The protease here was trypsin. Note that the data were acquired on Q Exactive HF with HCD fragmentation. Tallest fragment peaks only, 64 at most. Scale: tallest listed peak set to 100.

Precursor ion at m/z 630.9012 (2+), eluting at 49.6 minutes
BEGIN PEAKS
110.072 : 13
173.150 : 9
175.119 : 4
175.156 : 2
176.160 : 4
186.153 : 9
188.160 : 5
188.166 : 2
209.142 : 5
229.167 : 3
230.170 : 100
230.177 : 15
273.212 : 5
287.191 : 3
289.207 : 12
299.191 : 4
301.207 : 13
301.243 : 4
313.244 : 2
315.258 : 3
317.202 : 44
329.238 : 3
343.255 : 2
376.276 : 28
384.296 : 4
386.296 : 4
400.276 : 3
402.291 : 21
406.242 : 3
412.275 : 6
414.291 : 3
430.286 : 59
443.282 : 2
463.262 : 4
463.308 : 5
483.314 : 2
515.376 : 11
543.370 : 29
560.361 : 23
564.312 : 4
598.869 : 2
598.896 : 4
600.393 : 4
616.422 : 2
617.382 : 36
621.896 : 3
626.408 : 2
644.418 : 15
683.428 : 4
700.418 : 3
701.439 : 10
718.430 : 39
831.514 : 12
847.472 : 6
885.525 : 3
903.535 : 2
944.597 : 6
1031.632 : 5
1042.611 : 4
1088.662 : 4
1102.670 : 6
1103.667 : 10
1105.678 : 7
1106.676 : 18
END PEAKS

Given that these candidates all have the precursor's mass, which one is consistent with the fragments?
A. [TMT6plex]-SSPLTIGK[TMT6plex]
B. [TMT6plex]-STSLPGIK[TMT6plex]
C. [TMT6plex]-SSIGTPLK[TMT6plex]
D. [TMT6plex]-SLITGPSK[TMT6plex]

D - [TMT6plex]-SLITGPSK[TMT6plex]. Matching b and y ions: 4 for A, 4 for B, 4 for C and 13 for D.

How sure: high
Interpreted peaks:
mz,ion
230.170,tag ion
289.207,a1
317.202,b1
376.276,y1
402.291,a2
412.275,b2-H2O
430.286,b2
463.308,y2
515.376,a3
543.370,b3
560.361,y3
616.422,a4
617.382,y4
621.896,precursor-H2O²⁺
626.408,b4-H2O
644.418,b4
683.428,b5-H2O
700.418,y5-H2O
701.439,b5
718.430,y5
831.514,y6
885.525,b7
944.597,y7